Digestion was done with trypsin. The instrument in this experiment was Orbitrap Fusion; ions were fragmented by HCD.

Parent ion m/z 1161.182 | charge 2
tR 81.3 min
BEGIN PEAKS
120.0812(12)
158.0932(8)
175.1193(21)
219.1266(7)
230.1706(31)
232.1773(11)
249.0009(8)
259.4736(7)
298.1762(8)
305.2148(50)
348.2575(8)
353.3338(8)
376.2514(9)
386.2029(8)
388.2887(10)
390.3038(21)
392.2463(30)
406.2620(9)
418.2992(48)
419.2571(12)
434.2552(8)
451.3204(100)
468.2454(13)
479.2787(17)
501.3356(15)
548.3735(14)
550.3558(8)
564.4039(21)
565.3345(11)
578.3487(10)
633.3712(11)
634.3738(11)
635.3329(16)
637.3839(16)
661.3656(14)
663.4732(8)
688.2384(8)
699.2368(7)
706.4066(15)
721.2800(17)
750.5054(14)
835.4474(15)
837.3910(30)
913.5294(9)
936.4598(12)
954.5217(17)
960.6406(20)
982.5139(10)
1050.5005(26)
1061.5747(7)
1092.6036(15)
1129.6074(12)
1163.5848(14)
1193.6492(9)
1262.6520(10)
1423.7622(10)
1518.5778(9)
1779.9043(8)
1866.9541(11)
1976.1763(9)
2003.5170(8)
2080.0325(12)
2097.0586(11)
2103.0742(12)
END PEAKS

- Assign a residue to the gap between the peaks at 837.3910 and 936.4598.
  A gap of 99.0688 fits valine (V), residue mass 99.0684.

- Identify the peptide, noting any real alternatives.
  (tmtpro)-NTDSDVNLVVPLSVIK(tmtpro), 99%

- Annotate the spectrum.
  internal PLS (298.1762), intact tag (305.2148), b1 (419.2571), y1 (451.3204), y2 (564.4039), b3 (635.3329), y3 (663.4732), y4 (750.5054), b5 (837.3910), b6 (936.4598), y6 (960.6406), b7 (1050.5005), b8 (1163.5848), b9 (1262.6520)

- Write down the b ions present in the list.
  b1, b3, b5, b6, b7, b8 and b9.

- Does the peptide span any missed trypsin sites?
  Zero.

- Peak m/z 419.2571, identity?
  Peak m/z 419.2571 -> b1: the first residue (N), charge 1+.

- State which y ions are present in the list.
  y1, y2, y3, y4 and y6.